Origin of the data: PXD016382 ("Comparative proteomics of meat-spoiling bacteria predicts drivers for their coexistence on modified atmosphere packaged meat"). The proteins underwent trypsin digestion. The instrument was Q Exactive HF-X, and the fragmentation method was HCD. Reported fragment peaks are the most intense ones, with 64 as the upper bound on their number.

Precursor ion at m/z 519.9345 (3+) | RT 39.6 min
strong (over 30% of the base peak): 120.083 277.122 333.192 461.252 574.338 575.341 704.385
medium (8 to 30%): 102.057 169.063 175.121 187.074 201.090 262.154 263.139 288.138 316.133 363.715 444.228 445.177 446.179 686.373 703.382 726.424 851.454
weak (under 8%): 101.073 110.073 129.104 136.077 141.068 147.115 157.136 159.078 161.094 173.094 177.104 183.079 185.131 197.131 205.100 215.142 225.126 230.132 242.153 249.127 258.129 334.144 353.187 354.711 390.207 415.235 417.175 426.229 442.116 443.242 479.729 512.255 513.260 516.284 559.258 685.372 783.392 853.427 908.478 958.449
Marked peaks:
y_1	147.115
y_8	958.449
y_8++	479.729
y_1-H2O	129.104
a_2	161.094
immonium H	110.073
Call: TSQVAITADWSNHK
Probability: 0.60
Lower-ranked matches: -
Neutral mass: 1556.782 Da